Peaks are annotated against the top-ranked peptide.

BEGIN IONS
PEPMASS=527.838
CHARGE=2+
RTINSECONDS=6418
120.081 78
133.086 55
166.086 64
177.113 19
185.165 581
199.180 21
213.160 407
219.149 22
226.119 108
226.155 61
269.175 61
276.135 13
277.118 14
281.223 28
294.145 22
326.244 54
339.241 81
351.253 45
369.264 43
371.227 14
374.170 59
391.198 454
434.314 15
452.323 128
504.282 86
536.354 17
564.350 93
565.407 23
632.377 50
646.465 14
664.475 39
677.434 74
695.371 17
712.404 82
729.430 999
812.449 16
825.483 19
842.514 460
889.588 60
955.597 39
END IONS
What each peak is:
y1: 166.086
y2: 294.145
y3: 391.198
y4: 504.282
y5: 632.377
y6: 729.430
y7: 842.514
y8: 955.597
b2: 213.160
b3: 326.244
b6: 664.475
b8: 889.588
y2-H2O: 276.135
y2-NH3: 277.118
y3-NH3: 374.170
y6-NH3: 712.404
y7-NH3: 825.483
b6-H2O: 646.465
a2: 185.165
int. PQ: 226.119
int. PK: 226.155
int. LPK: 339.241
int. LLPK: 452.323
int. PKLPQ: 564.350
immonium F: 120.081
Top hit: VLLPKLPQF (secure, 99%)
Molecular formula: C53H87N11O11
Matched intensity: 90%
From protein: ORM1-like protein 2 (ORMDL2, Q53FV1)
Position in protein: 134-142
Species: Homo sapiens
Observed mass: 1053.661 Da

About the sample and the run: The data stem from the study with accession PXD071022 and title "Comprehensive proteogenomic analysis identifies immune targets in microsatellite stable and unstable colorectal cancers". Species of origin: Homo sapiens. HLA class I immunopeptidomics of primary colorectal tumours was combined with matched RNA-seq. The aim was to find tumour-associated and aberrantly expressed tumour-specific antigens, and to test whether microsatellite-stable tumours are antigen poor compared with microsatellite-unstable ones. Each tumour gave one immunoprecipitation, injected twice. Sample details: material: primary tumor tissue (sigmoid colon); clinical group: colon adenocarcinoma; extract: HLA class I peptides (W6/32 immunoprecipitation). The samples were not digested with a protease. Instrument for these spectra: Orbitrap Ascend.